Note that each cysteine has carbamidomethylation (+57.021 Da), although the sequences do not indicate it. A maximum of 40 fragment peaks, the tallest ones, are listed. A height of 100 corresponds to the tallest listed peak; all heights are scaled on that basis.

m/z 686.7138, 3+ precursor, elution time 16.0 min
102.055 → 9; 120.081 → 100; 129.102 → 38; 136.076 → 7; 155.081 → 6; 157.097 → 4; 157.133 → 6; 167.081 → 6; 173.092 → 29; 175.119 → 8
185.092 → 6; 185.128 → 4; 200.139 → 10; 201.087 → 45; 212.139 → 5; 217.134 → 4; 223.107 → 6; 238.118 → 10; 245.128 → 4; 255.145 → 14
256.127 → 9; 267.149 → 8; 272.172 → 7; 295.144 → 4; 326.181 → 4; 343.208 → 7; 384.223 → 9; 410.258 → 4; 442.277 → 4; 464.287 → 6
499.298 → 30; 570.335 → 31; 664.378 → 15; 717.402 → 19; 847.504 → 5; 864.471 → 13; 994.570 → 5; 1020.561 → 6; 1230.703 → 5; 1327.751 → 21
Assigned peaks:
| m/z | ion |
|---|---|
| 175.119 | y1 |
| 272.172 | y2 |
| 343.208 | y3 |
| 442.277 | y4 |
| 499.298 | y5 |
| 570.335 | y6 |
| 717.402 | y7 |
| 864.471 | y8 |
| 1020.561 | y10 |
| 1230.703 | y12 |
| 1327.751 | y13 |
| 664.378 | y13^2 |
| 201.087 | b2 |
| 255.145 | y2-NH3 |
| 326.181 | y3-NH3 |
| 173.092 | a2 |
| 129.102 | int GV-CO |
| 157.097 | int GV |
| 167.081 | int PS-H2O |
| 185.092 | int PS |
| 200.139 | int AK |
| 217.134 | int FP-CO |
| 238.118 | int PSA-H2O |
| 245.128 | int FP |
| 256.127 | int PSA |
| 267.149 | int FF-CO |
| 295.144 | int FF |
| 384.223 | int PSAK |
| 464.287 | int PPLGV |
| 102.055 | immonium E |
| 120.081 | immonium F |
Assignment: AEFPSAKPPLGVFFAGVAPR
Certainty: firm
Could also be: n/a
PTMs: none; Theoretical neutral mass: 2057.1098 Da; Mass error: +4.7 ppm; Intensity explained: 91%; Bond coverage: 12 of 19; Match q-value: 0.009; Specificity: one end was not made by the enzyme

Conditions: Proteins were proteolysed with trypsin. Instrument: Q Exactive.